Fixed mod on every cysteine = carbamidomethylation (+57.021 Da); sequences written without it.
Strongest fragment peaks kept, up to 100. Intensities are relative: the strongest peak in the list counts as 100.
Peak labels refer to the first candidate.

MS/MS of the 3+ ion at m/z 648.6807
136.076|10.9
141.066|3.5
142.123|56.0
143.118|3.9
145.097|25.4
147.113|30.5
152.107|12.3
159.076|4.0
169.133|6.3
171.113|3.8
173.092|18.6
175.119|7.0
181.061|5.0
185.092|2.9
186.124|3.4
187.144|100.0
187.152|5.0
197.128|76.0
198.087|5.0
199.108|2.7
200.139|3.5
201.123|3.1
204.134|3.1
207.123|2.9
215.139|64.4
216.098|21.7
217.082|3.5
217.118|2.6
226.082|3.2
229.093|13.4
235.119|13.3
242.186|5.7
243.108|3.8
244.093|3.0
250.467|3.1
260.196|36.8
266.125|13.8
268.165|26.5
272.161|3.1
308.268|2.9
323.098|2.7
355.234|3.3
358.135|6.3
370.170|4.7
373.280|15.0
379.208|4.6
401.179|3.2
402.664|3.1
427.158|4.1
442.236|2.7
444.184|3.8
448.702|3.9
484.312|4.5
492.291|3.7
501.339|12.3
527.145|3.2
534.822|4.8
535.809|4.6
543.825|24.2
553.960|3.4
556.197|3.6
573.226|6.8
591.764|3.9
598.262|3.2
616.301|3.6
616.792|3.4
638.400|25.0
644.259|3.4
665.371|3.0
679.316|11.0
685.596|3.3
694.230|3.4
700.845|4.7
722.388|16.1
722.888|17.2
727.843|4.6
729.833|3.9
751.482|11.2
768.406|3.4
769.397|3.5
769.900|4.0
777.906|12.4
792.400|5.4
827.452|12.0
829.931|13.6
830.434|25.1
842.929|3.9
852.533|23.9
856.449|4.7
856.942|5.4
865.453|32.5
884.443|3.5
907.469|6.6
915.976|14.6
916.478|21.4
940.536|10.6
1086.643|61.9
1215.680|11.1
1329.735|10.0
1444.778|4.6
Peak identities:
141.066 internal-AS-H2O
145.097 internal-TA-CO
147.113 y1
159.076 internal-AS
173.092 internal-TA
187.144 y3²⁺
197.128 b2-H2O
198.087 internal-SQ-H2O
207.123 internal-PH-CO
215.139 b2
216.098 internal-SQ
226.082 internal-NE-H2O
229.093 internal-NN
235.119 internal-PH
242.186 y2-H2O
243.108 internal-QN
244.093 internal-NE
260.196 y2
266.125 internal-HQ
268.165 b3-H2O
355.234 internal-QLL
358.135 internal-NNE
373.280 y3
379.208 internal-LHQ
401.179 internal-ASQN
444.184 internal-SQNN
484.312 y4-NH3
492.291 internal-LHQL
501.339 y4
534.822 y9-H2O²⁺
543.825 y9²⁺
638.400 y5
665.371 y11²⁺
722.388 y12²⁺
722.888 y12²⁺ M+1
751.482 y6
777.906 y13-NH3²⁺
829.931 y14²⁺
830.434 y14²⁺ M+1
842.929 b15²⁺
852.533 y7
856.449 y15-H2O²⁺
856.942 y15-NH3²⁺
865.453 y15²⁺
907.469 y16-NH3²⁺
915.976 y16²⁺
916.478 y16²⁺ M+1
1086.643 y9
1215.680 y10
1329.735 y11
Interpretation: ITASQNNEPHTLHQLLK
ID confidence: very high
Alternatives: n/a
Chemical formula: C84H138N26O27; Theoretical neutral mass: 1943.0225 Da; Precursor mass error: -1.1 ppm; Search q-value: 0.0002; Source protein: GNAT family acetyltransferase (RIL182_03542, C7GCW3); Order not fixed by the main ion series: S4-Q5, P9-H10

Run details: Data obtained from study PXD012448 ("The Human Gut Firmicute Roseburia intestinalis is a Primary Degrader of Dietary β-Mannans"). Organism of origin: Roseburia intestinalis L1-82. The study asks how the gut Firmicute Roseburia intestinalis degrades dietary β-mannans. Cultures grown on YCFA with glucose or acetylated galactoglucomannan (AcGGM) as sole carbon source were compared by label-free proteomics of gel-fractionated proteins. Recorded for this sample: strain: L1-82; genome: PRJNA30005; medium: YCFA with 0.5% acetylated galactoglucomannan; time: mid-exponential phase. Digest: trypsin. Instrument used: Q Exactive. Fragmentation used: HCD.